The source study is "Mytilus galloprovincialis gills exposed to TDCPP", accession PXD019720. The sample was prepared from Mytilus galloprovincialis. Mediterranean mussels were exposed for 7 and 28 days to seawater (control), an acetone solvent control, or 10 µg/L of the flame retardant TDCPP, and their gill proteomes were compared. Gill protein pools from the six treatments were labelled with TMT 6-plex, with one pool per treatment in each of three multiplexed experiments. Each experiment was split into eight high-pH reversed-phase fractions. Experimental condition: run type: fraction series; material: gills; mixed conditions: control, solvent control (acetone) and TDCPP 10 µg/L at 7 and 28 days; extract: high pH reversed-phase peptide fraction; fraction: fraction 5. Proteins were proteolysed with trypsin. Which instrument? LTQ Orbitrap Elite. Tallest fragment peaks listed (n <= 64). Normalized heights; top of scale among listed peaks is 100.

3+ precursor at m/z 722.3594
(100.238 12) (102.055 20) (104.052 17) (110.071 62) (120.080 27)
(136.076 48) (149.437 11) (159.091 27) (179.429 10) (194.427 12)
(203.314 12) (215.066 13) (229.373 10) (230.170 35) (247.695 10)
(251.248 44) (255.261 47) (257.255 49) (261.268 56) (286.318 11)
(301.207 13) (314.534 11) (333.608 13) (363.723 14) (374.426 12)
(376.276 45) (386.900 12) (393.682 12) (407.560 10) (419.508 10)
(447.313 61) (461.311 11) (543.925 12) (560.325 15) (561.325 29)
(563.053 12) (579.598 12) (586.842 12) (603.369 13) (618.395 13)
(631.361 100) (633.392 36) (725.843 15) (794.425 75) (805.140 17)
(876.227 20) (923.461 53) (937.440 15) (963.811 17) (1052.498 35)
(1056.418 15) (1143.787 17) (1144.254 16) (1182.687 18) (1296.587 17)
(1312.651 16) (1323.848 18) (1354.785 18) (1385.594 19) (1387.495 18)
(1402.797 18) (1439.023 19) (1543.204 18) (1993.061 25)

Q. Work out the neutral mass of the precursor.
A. Evaluating 3 × (m/z − 1.00728) gives 2164.056 Da.

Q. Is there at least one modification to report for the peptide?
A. The answer is yes: a TMT 6/10/11-plex tag on the N-terminus and a TMT 6/10/11-plex tag on K15.

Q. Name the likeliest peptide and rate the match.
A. [TMT6plex]-ASATAYEEMSDFWAK[TMT6plex]
Estimated probability: 0.99

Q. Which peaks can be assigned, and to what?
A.
  376.276 y1 +K[TMT6plex]
  447.313 y2 +A
  633.392 y3 +W
  301.207 b1 +[TMT6plex]-A
  560.325 b4 +SAT
  631.361 b5 +A
  794.425 b6 +Y
  923.461 b7 +E
  603.369 a5
  102.055 E immonium
  104.052 M immonium
  120.080 F immonium
  136.076 Y immonium
  159.091 W immonium
  230.170 whole tag

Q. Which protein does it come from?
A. Succinate dehydrogenase (Ubiquinone) cytochrome b560 subunit (MGAL_10B013900, A0A8B6HKE5), residues 30 to 44.

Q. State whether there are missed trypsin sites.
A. No missed sites.